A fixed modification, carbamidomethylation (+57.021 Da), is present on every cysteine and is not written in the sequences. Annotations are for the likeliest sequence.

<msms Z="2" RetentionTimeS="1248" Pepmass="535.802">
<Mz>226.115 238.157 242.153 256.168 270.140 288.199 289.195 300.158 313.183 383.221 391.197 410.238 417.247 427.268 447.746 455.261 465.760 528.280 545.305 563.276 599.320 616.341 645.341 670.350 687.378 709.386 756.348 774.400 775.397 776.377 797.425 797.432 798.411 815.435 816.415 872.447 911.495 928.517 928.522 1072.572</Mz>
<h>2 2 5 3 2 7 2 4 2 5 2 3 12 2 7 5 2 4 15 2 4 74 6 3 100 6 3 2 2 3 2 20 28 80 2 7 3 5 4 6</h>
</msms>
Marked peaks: 238.16 = b3-H2O+; 256.17 = b3+; 300.16 = y5-NH3++; 417.25 = y3+; 427.27 = a5+; 455.26 = b5+; 528.28 = y4-NH3+; 545.31 = y4+; 599.32 = y5-NH3+; 616.34 = y5+; 670.35 = y6-NH3+; 687.38 = y6+; 797.43 = y7-H2O+; 798.41 = y7-NH3+; 815.44 = y7+; 911.50 = y8-NH3+; 928.52 = y8+
Candidate sequences:
#1 AAIQAAQELR [0.99]
PTMs: none | Formula: C45H79N15O15 | Theoretical neutral mass: 1069.5880 Da | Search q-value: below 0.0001 | From protein: L-ornithine N(alpha)-acyltransferase (olsB, Q2YNY9) | Neutral mass: 1069.589 Da | Residues whose order the peaks leave open: E8-R10

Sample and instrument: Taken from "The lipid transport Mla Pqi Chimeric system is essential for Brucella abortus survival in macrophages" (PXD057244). The sample analysed here came from Brucella abortus. Sample conditions: material: cell lysate; extract: Strep-tag affinity pull-down of MpcA (MagStrep XT beads). The protein sample was treated with trypsin for digestion. Measured on timsTOF Pro.